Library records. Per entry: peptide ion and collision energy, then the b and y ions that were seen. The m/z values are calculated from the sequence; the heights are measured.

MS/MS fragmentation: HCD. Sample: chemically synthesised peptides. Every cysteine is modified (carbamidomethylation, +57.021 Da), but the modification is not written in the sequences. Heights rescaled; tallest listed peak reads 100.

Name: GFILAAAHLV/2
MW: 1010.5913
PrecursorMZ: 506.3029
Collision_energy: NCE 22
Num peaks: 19
118.086 4 y1
205.097 30 b2
231.170 5 y2
318.181 82 b3
347.716 4 y7²⁺
368.229 10 y3
391.221 2 b8²⁺
404.258 30 y8²⁺
431.265 21 b4
439.266 15 y4
502.302 13 b5
510.303 38 y5
573.340 6 b6
581.341 100 y6
644.377 2 b7
694.425 90 y7
781.436 6 b8
807.509 21 y8
894.520 5 b9

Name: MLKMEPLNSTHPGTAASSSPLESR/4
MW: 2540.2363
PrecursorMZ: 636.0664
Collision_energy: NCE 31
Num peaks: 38
175.119 3 y1
245.132 5 b2
262.151 13 y2
301.169 65 y5²⁺
344.685 9 y6²⁺
365.685 5 b6²⁺
373.227 3 b3
391.194 18 y3
422.227 3 b7²⁺
467.235 1 y9²⁺
479.248 2 b8²⁺
504.267 27 b4
504.278 27 y4
536.934 2 b15³⁺
560.613 2 b16³⁺
589.624 2 b17³⁺
601.330 100 y5
630.315 4 y13²⁺
633.310 15 b5
636.985 2 y19³⁺
641.818 2 b11²⁺
688.362 18 y6
718.855 3 b13²⁺
730.363 4 b6
749.368 1 y15²⁺
766.378 2 y22³⁺
769.379 6 b14²⁺
775.394 13 y7
804.897 18 b15²⁺
840.416 17 b16²⁺
843.447 2 b7
849.906 4 y17²⁺
862.427 8 y8
883.932 5 b17²⁺
927.448 3 b18²⁺
970.964 2 b19²⁺
1259.623 1 y13
1282.628 4 b11

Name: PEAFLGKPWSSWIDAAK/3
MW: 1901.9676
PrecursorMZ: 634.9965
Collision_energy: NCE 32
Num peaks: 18
147.113 59 y1
218.150 21 y2
227.103 100 b2
289.187 37 y3
298.140 74 b3
404.214 26 y4
445.208 25 b4
558.292 11 b5
580.790 38 y10²⁺
673.349 14 y12²⁺
729.891 21 y13²⁺
790.409 15 y7
838.943 27 y15²⁺
840.461 19 b8
877.441 45 y8
903.465 16 y16²⁺
1063.521 16 y9
1160.573 67 y10

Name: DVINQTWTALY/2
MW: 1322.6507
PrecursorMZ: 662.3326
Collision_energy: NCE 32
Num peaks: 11
182.081 100 y1
215.103 32 b2
295.165 58 y2
328.187 10 b3
442.230 8 b4
467.250 3 y4
570.288 12 b5
671.336 12 b6
857.415 5 b7
958.463 6 b8
1029.500 10 b9

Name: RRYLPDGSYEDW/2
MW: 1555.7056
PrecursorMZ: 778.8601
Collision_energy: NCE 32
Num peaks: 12
205.097 7 y1
313.210 2 b2
320.124 7 y2
401.222 71 b6²⁺
429.733 1 b7²⁺
473.249 3 b8²⁺
554.780 3 b9²⁺
589.357 4 b4
619.302 16 b10²⁺
676.815 100 b11²⁺
801.437 16 b6
968.363 6 y8

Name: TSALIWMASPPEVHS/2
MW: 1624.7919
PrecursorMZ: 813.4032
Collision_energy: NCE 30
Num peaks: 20
189.087 3 b2
243.109 17 y2
260.124 36 b3
342.177 6 y3
373.208 50 b4
471.220 1 y4
486.292 14 b5
568.273 11 y5
570.761 1 y10²⁺
665.325 100 y6
672.372 7 b6
752.357 31 y7
803.412 4 b7
823.394 25 y8
874.449 2 b8
954.435 22 y9
961.481 1 b9
1140.514 37 y10
1253.598 8 y11
1366.682 1 y12

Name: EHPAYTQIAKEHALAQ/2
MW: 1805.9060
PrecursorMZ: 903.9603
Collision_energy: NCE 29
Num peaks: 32
147.076 4 y1
218.114 4 y2
267.109 100 b2
331.198 2 y3
364.162 5 b3
402.235 2 y4
435.199 12 b4
539.294 9 y5
598.262 8 b5
668.336 3 y6
686.865 4 y12²⁺
699.310 3 b6
703.347 5 b12²⁺
738.865 8 b13²⁺
770.910 71 y14²⁺
795.407 19 b14²⁺
796.431 7 y7
827.368 3 b7
830.926 20 b15²⁺
839.439 10 y15²⁺
867.468 12 y8
940.452 5 b8
980.552 7 y9
1011.489 5 b9
1108.611 4 y10
1139.584 7 b10
1209.659 14 y11
1268.627 2 b11
1372.722 9 y12
1405.686 3 b12
1443.759 5 y13
1540.812 56 y14

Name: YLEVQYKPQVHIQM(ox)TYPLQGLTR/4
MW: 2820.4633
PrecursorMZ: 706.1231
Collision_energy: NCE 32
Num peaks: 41
175.119 6 y1
276.167 4 y2
277.155 24 b2
287.669 1 y5²⁺
389.251 3 y3
392.737 21 y7²⁺
406.197 16 b3
446.272 35 y4
505.266 5 b4
542.959 1 b13³⁺
558.299 2 y14³⁺
574.331 50 y5
591.971 4 b14³⁺
625.654 1 b15³⁺
633.324 3 b5
633.337 3 y16³⁺
687.415 17 y6
693.364 5 b11²⁺
773.076 1 y19³⁺
784.468 100 y7
787.411 2 y13²⁺
796.388 5 b6
806.098 2 y20³⁺
813.936 7 b13²⁺
849.113 5 y21³⁺
849.442 8 b21³⁺
886.807 2 y22³⁺
887.453 11 b14²⁺
924.483 5 b7
937.977 13 b15²⁺
947.531 5 y8
949.501 6 y16²⁺
1013.549 3 y17²⁺
1019.509 6 b16²⁺
1048.579 4 y9
1095.080 1 y18²⁺
1195.614 2 y10
1248.662 2 b10
1323.673 2 y11
1385.721 2 b11
1498.805 3 b12

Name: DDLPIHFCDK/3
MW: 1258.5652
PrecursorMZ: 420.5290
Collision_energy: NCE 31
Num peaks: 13
147.113 16 y1
231.061 29 b2
262.140 9 y2
344.145 1 b3
353.652 65 y5²⁺
410.195 20 y6²⁺
422.170 28 y3
458.721 100 y7²⁺
515.263 14 y8²⁺
569.239 58 y4
706.298 97 y5
819.382 25 y6
916.435 16 y7

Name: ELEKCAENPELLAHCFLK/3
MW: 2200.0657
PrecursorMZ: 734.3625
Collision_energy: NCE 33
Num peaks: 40
147.113 34 y1
243.134 23 b2
260.197 15 y2
352.681 12 y5²⁺
372.177 8 b3
388.200 8 y6²⁺
407.265 11 y3
444.742 11 y7²⁺
487.716 7 b8²⁺
500.271 4 b4
501.284 9 y8²⁺
536.242 6 b9²⁺
565.805 3 y9²⁺
567.296 50 y4
600.764 9 b10²⁺
614.331 46 y10²⁺
657.306 4 b11²⁺
660.302 8 b5
671.353 9 y11²⁺
704.355 69 y5
731.339 11 b6
735.874 3 y12²⁺
775.392 100 y6
817.896 3 b14²⁺
851.408 13 y14²⁺
860.382 20 b7
888.476 80 y7
897.911 3 b15²⁺
915.456 11 y15²⁺
971.445 4 b16²⁺
974.425 57 b8
979.977 5 y16²⁺
1001.560 66 y8
1071.478 6 b9
1130.603 18 y9
1200.520 15 b10
1227.655 37 y10
1313.604 5 b11
1341.698 5 y11
1497.725 3 b13

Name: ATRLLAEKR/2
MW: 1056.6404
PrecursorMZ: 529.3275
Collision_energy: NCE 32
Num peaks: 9
173.092 8 b2
175.119 100 y1
303.214 94 y2
329.193 10 b3
503.294 12 y4
616.378 13 y5
729.462 20 y6
755.441 87 b7
883.536 48 b8

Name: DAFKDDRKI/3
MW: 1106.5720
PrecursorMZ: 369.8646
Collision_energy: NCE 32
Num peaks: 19
132.102 5 y1
187.071 11 b2
208.653 7 y3²⁺
260.197 4 y2
266.166 21 y4²⁺
323.680 3 y5²⁺
334.140 1 b3
387.727 35 y6²⁺
416.298 19 y3
424.698 1 b7²⁺
461.261 30 y7²⁺
462.235 3 b4
488.746 3 b8²⁺
496.780 7 y8²⁺
531.325 41 y4
577.262 6 b5
646.352 100 y5
774.447 25 y6
921.515 1 y7

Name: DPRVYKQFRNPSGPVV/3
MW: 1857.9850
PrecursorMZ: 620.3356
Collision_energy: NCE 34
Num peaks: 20
118.086 66 y1
217.155 4 y2
314.207 16 y3
369.188 1 b3
371.229 7 y4
444.240 1 b7²⁺
458.261 1 y5
468.257 8 b4
555.314 3 y6
595.825 26 b9²⁺
631.320 2 b5
652.847 9 b10²⁺
701.373 18 b11²⁺
744.889 2 b12²⁺
759.415 11 b6
773.400 100 b13²⁺
823.960 1 y14²⁺
825.458 3 y8
871.460 6 b15²⁺
972.526 3 y9